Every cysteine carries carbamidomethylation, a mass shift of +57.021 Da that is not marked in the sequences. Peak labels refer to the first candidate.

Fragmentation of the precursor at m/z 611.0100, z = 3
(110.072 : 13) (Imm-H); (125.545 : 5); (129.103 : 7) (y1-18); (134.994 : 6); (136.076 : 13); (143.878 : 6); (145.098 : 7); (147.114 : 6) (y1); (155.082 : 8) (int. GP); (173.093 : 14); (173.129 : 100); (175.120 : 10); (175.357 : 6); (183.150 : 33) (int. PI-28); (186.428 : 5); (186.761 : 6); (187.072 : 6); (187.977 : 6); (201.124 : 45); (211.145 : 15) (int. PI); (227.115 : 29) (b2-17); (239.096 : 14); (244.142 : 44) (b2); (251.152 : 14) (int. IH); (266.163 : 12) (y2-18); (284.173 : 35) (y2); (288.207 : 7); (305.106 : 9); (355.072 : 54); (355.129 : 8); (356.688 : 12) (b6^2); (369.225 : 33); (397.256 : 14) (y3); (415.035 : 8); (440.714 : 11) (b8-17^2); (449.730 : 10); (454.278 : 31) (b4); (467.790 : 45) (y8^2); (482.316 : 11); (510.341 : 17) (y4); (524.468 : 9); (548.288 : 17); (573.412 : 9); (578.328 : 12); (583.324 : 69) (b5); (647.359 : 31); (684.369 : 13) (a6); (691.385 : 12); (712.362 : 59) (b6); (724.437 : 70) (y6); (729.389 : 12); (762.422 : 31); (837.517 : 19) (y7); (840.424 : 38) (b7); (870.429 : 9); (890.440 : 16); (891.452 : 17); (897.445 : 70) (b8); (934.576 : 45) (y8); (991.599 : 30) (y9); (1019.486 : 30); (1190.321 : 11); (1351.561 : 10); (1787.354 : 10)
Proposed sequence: SRPIEEQGPLDVIIHK
Match confidence: secure
Lower-ranked matches: n/a
Precursor error: +4.5 ppm; Share of listed intensity explained: 55%; Bond coverage: 12 of 15; Source protein: Inositol-tetrakisphosphate 1-kinase (ITPK1, Q13572); Position in protein: 44-59; Taxon: Homo sapiens; Precursor neutral mass: 1830.008 Da; Stretches of unproven order: S1-R2, P3-I4, D11-V12

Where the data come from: In terms of species, the sample is from Homo sapiens. Acquired with HCD fragmentation.